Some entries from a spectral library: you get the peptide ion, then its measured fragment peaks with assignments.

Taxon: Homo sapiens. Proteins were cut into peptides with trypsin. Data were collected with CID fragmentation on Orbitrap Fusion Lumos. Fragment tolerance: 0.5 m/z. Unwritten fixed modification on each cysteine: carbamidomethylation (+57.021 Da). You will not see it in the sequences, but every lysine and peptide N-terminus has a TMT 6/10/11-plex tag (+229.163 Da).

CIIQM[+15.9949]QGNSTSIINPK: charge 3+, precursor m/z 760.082
376.29  16% y1
473.35  97% y2
587.46  82% y3
595.92  30% b8^2
612.47  8%
616.39  24% b3
625.53  12%
639.38  29% b9^2
657.35  15%
658.37  14%
663.39  8%
669.06  8%
672.09  15%
680.98  38% b10-18^2
689.99  14% b10^2
700.57  77% y4
701.49  9% y4 13C
706.56  16%
711.47  9%
715.49  41%
718.53  11%
723.74  11%
724.47  45% b11-18^2
725.33  7%
727.63  15%
728.42  53%
729.29  12%
732.57  15%
733.47  20% b11^2
735.38  9%
736.15  16%
738.79  16%
739.93  24%
742.29  22%
743.95  15%
744.62  14%
745.65  14%
746.59  10%
747.37  9%
748.38  43%
751.13  17%
772.12  15%
781.05  100% b12-18^2
790.15  19% b12^2
807.38  12%
813.58  13% y5
837.74  14%
844.94  20%
846.53  84% b13^2
864.10  11%
884.61  9%
885.58  13%
886.57  8%
891.56  11% b5
894.77  26%
900.64  12% y6
903.61  28% b14^2
918.72  9%
925.96  9%
975.84  14%
1011.36  14%
1019.54  13% b6
1076.72  9%
1190.69  12% b8
Conf.: almost certain

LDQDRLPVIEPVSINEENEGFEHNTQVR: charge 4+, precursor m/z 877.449
377.78  13% y6^2
429.43  9% b5^2
458.34  18% b2
503.35  19% y4
544.32  25% y9^2
583.87  13% b8^2
599.76  13%
600.42  9%
617.36  39% y5
640.43  30% b9^2
665.95  16% y11^2
683.46  12% b4-18
691.01  8%
701.47  19% b4
703.58  10%
705.07  100% b10^2
730.51  9% y12^2
753.54  15% b11^2
754.51  50% y6
760.53  25%
764.90  16%
794.96  8% y13^2
803.13  61% b12^2
806.46  15%
807.57  17%
816.48  18%
837.64  46%
846.69  49% b13^2 or y22^3
868.86  15%
883.52  22% y7
894.14  23% b14-18^2
903.19  28% b14^2
925.10  10%
936.28  14%
952.09  10% y16^2
960.18  33% b15^2
964.28  21%
1002.30  25%
1011.56  8%
1017.29  24%
1024.58  30% b16^2
1025.18  10%
1030.59  17% y8
1036.03  8% b25^3
1041.85  19%
1050.18  29% y18^2
1072.73  9%
1078.73  19% b26^3
1087.64  46% y9
1088.97  51% b17^2
1089.77  18%
1105.87  10%
1111.65  21%
1117.93  10%
1146.28  27% b18^2
1210.82  40% b19^2
1216.65  15% y10
1239.31  23% b20^2
1269.40  9% y22^2
1312.84  13% b21^2
1330.68  19% y11
1377.41  26% b22^2
1408.83  13% b10
1459.75  8% y12
Conf.: almost certain

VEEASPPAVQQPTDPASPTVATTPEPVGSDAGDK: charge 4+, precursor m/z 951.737
493.29  8%
537.98  30% y9^2
548.34  6% y3
555.55  22% b9^2
561.42  10%
619.55  17% y4
621.42  14%
625.48  7%
651.11  63% y11^2
658.41  10% b4
674.76  7%
683.43  53% b11^2
684.04  27%
701.62  14% y12^2
727.39  11% b5-18
734.61  6% y5
738.63  6%
745.48  53% b5
746.52  13% b5 13C
752.11  6% y13^2
787.59  8% y14^2
796.13  7%
802.14  12%
808.48  12%
821.50  8% y6
823.76  20%
829.81  47%
839.95  7%
840.58  8%
878.53  17% y7
879.52  6% y7 13C
934.62  6%
936.08  9% y17^2
938.56  6%
1010.69  17% b8
1011.67  6% b8 13C
1063.87  23% y20^2
1074.68  21% y9
1075.64  10% y9 13C
1107.37  9% b20-18^2
1109.71  38% b9
1110.72  19% b9 13C
1116.27  8% b20^2
1121.60  30%
1122.62  13%
1139.67  6%
1202.53  13% b22^2
1211.44  27% y23-18^2
1220.46  100% y23^2
1221.26  18%
1234.91  7%
1237.74  17% b10
1238.75  14% b10 13C
1243.97  23% b23-18^2
1252.97  8% b23^2
1269.04  6%
1284.04  6%
1284.74  9%
1300.79  92% y11
1301.75  50% y11 13C
1302.74  7%
1365.82  38% b11 or b25^2
1366.81  24%
1678.87  7% b14
Conf.: almost certain

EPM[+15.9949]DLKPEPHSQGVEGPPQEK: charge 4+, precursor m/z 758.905
359.26  5% b1
365.88  7% y4^2
376.33  11% y1
414.32  42% y5^2
442.90  7% y6^2
505.37  11% y2
550.42  5%
563.04  6%
579.34  7%
594.94  20% b6^2
616.25  8%
619.88  8%
622.10  12% b12^3
633.51  6% y3
641.10  27%
643.36  6% b7^2
652.86  9%
664.88  20%
674.16  42% b14^3
676.07  18%
692.70  9%
695.83  15%
708.09  100% b8^2
711.21  9%
714.88  13%
716.49  6%
717.21  86% b15^3
718.39  19%
727.01  39%
730.40  46% y4
731.48  6% y4 13C
735.25  5%
736.19  65% b16^3
737.12  10%
738.53  13%
741.08  5%
742.99  60%
750.08  12%
768.66  4%
772.59  13% y17^3
792.56  5%
801.10  9% y13-18^2 or b18^3
810.05  62% y13^2
825.07  23% b10^2
827.56  34% y5
828.54  5% y5 13C
843.56  6%
868.69  5% b11^2
884.58  49% y6
885.55  6% y6 13C
886.55  12%
892.31  5%
922.96  4% y15^2
932.61  5% b12^2
961.22  4% b13^2
995.63  7% y7-18
1010.71  13% b14^2
1013.67  21% y7
1014.65  4% y7 13C
1043.25  5%
1071.75  11%
1075.17  26% b15^2
1103.77  62% b16^2
1169.74  7% y9
Conf.: almost certain

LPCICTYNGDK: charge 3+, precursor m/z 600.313
230.25  10%
343.33  13% b1
357.30  15%
376.37  28% y1
391.84  8%
404.83  12%
413.35  11% y5^2
416.31  11%
433.35  12%
437.33  13% b5^2
442.32  33%
455.18  11%
463.80  9% y6^2
478.76  9%
487.79  14% b6^2
491.39  26% y2
503.40  10%
507.09  9%
535.20  10%
543.76  10% y7^2
548.39  59% y3
556.76  25%
558.29  33%
560.36  100% b7-18^2
564.11  84%
568.43  14%
569.40  23% b7^2
571.67  8%
572.42  8% a3
579.43  11%
582.43  15% b3-18
585.37  7%
588.68  89%
591.58  32%
594.39  8% p-18^3
617.44  6% b8-18^2
626.48  8% b8^2
627.37  6%
645.42  17% y4-17
654.92  40% b9^2
662.47  57% y4
663.51  6% y4 13C
671.46  11%
687.47  10%
697.50  16%
703.66  6% b10-18^2
712.32  7% b10^2
713.48  33% b4
784.54  31%
808.49  17% y5-17
825.52  10% y5
873.57  22% b5
909.49  10% y6-17
912.64  15%
926.57  7% y6
956.60  10% b6-18
970.62  9%
974.59  27% b6
1025.65  7%
1041.70  9%
1042.67  9%
1044.66  8%
1045.62  8%
1137.65  6% b7
Conf.: almost certain

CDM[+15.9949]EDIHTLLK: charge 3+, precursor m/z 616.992
251.14  10%
352.24  5%
376.32  28% y1
377.34  5% y1 13C
411.93  13% y5-18^2
420.84  9% y5^2
447.37  9%
448.60  4%
458.86  3%
468.39  56% y6-18^2
477.38  39% y6^2 or a2
489.42  33% y2
503.60  6%
505.33  9% b2 or b6^2
541.95  5%
559.83  15%
570.48  4%
573.87  37% b7^2
578.35  7%
581.35  4%
583.61  9%
584.78  8%
585.54  4%
586.46  4%
587.41  5%
589.74  51%
592.44  8%
593.41  4%
594.40  4%
595.77  100%
596.47  5%
599.04  13%
600.00  5%
601.34  9%
602.43  43% y3
603.37  8% y3 13C
605.05  19%
606.06  4%
608.11  15%
611.04  67% p-18^3
624.25  7%
628.66  8%
648.82  4%
658.63  5%
663.59  4%
671.91  24% b9-18^2
672.93  9%
680.90  12% b9^2
685.55  6% y4-18
702.34  10%
703.55  42% y4
704.39  6% y4 13C
737.50  15% b10^2
756.37  7%
788.41  7%
832.45  9%
846.06  4%
847.62  4%
857.46  4%
896.41  64% b5
897.38  8% b5 13C
945.53  4%
1009.51  21% b6
1010.35  3% b6 13C
Conf.: almost certain